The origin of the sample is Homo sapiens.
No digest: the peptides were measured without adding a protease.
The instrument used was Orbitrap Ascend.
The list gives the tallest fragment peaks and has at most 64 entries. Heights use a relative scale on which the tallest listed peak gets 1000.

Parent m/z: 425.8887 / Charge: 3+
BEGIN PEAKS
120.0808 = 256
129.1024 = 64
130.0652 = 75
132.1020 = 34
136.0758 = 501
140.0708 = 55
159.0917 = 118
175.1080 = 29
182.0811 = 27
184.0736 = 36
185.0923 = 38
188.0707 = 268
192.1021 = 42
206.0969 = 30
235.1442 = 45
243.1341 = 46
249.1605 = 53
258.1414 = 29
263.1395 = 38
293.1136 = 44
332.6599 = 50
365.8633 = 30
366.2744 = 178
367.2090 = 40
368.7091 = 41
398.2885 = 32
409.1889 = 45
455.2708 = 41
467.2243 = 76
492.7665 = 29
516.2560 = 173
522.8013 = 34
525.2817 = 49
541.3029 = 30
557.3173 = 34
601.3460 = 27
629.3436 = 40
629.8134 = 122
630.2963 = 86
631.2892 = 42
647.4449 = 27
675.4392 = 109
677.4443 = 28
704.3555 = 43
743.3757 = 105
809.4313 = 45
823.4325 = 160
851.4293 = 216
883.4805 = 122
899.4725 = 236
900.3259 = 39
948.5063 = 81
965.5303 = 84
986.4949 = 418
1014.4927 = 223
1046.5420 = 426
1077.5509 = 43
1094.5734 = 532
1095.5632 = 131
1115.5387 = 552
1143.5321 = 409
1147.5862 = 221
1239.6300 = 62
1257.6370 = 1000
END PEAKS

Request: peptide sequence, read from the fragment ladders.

The precursor at m/z 425.8887, charge 3+, has a neutral mass of 1274.644 Da.

Starting from water plus a proton (19.018), the y series reads from the C-terminus:
y1 182.0811: +163.0633 = Y
y3 467.2243: +285.1432 = possibly E + R, or V + W
y5 743.3757: +276.1514 = possibly L/I + Y
y6 899.4725: +156.0968 = R
y7 1046.5420: +147.0695 = F
y8 1147.5862: +101.0442 = T
Last y ion to MH+: 128.07 = Q

The b ladder begins at 1.007 (a proton) and is read from the N-terminus:
b? 809.4313: +808.4240 = a stretch that the mass alone does not identify
b? 965.5303: +156.0990 = R
b? 1094.5734: +129.0431 = E
From the final b ion to the full peptide (MH+, water subtracted): 163.07 = Y

Result: QTFR[gap 276.1514]REY, incomplete where a mass is shown.

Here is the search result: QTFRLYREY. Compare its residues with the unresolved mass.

LY weighs 276.147, for the gap of 276.1514.
The peptide's calculated mass is 1274.641 Da.

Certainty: high, 99%
Assigned peaks: Imm-F at 120.0808, Imm-Y at 136.0758, y1 at 182.0811, b4-H2O++ at 258.1414, y2-H2O at 293.1136, y3 at 467.2243, b4-NH3 at 516.2560, b5-NH3 at 629.3436, y5 at 743.3757, b6 at 809.4313, y6 at 899.4725, b7-NH3 at 948.5063, b7 at 965.5303, y7 at 1046.5420, b8-NH3 at 1077.5509, b8 at 1094.5734, y8 at 1147.5862